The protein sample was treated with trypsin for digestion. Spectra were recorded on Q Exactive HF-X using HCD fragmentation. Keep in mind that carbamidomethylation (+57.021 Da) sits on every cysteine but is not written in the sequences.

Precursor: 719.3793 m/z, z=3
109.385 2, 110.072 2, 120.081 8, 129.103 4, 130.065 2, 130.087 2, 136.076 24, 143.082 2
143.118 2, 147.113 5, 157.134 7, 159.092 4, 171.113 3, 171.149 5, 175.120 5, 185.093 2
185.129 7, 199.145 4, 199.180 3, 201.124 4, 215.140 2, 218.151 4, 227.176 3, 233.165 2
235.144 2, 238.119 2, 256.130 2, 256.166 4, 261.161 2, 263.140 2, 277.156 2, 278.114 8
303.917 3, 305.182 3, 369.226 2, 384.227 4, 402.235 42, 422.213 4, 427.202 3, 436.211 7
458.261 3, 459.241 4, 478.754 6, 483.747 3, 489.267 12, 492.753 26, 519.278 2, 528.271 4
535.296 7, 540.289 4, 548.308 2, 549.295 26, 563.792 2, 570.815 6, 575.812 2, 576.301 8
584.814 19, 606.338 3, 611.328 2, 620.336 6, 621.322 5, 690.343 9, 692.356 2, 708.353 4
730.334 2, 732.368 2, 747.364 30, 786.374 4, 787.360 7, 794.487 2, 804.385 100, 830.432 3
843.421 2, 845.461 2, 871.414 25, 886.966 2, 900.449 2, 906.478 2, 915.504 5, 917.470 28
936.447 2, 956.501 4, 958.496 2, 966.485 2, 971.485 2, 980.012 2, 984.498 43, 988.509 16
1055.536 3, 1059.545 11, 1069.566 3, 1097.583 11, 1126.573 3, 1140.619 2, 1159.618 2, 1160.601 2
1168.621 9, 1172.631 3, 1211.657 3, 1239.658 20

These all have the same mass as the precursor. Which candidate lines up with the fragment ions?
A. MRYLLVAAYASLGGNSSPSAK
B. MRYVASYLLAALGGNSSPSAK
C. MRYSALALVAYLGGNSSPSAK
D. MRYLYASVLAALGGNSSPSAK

Answer: B (MRYVASYLLAALGGNSSPSAK). b and y ions with a match: 13 for A, 26 for B, 14 for C and 22 for D.

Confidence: 0.99
Annotated peaks: y(9) = 804.385 | b(8) = 984.498 | y(4) = 402.235 | y(8) = 747.364 | y(10) = 917.470 | b(9)(2+) = 549.295 | b(8)(2+) = 492.753 | b(7) = 871.414 | immonium Y = 136.076 | b(11) = 1239.658 | b(10)(2+) = 584.814 | y(11) = 988.509 | y(5) = 489.267 | y(12) = 1059.545 | b(9) = 1097.583 | y(7) = 690.343 | b(10) = 1168.621 | y(6) = 576.301 | int. LA = 185.129 | int. LA-CO = 157.134 | y(9)-NH3 = 787.360 | b(7)(2+) = 436.211 | b(11)(2+) = 620.336 | b(5) = 621.322 | y(1) = 147.113 | a(8) = 956.501 | y(10)(2+) = 459.241 | b(9)-H2O(2+) = 540.289 | y(2) = 218.151 | y(9)-H2O = 786.374 | y(1)-H2O = 129.103 | int. LAA = 256.166 | b(6) = 708.353 | y(2)-NH3 = 201.124 | y(4)-H2O = 384.227 | int. VA = 171.113 | a(11) = 1211.657 | y(3) = 305.182 | int. LL = 227.176 | b(7)-H2O(2+) = 427.202 | int. LL-CO = 199.180 | b(8)-H2O(2+) = 483.747 | y(13) = 1172.631 | a(10) = 1140.619 | b(10)-H2O(2+) = 575.812 | y(8)-NH3 = 730.334 | y(1)-NH3 = 130.087 | int. VA-CO = 143.118 | int. YV = 263.140 | y(11)-NH3 = 971.485 | int. PSA = 256.130 | int. SP = 185.093 | int. AA = 143.082 | int. YV-CO = 235.144 | int. YL = 277.156 | b(11)-H2O(2+) = 611.328 | y(10)-NH3 = 900.449 | b(8)-H2O = 966.485 | int. PSA-H2O = 238.119 | a(7) = 843.421